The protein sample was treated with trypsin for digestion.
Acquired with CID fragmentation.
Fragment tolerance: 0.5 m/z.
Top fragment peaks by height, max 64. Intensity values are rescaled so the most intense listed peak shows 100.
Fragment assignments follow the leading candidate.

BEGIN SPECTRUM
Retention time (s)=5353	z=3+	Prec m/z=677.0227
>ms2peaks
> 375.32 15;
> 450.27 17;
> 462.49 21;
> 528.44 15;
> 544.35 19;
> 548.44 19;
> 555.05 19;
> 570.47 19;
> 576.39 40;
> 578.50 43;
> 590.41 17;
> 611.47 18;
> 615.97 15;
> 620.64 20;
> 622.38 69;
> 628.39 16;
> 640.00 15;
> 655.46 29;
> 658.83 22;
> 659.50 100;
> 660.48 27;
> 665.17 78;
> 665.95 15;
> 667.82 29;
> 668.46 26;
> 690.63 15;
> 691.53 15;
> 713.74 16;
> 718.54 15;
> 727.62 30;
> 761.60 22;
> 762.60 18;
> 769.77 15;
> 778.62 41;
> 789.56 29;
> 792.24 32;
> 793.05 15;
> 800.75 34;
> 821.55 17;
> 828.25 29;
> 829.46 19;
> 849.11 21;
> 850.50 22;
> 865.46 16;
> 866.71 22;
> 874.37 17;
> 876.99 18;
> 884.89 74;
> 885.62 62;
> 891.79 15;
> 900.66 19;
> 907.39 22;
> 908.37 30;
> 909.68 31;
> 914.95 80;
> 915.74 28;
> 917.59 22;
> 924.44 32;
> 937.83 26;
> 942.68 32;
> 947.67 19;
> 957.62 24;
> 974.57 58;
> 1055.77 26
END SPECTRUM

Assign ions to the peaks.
{"y(3)+": 375.32, "y(4)+": 462.49, "y(5)+": 576.39, "y(7)+": 789.56, "y(8)+": 917.59, "y(9)+": 974.57, "y(10)++": 544.35, "b(8)+": 942.68, "b(9)+": 1055.77, "b(9)++": 528.44, "b(13)++": 727.62, "b(15)++": 828.25, "b(16)++": 909.68}

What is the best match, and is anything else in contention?
EGYK(+8)EITLLGQNVNSYGK(+8), almost certain

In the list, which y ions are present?
y3, y4, y5, y7, y8, y9 and y10.

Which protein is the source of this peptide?
tRNA-2-methylthio-N(6)-dimethylallyladenosine synthase (miaB, A6QGJ1), residues 257 to 274.

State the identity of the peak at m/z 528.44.
m/z 528.44 is assigned as b(9)++, that is, the first 9 residues (EGYKEITLL), charge 2+.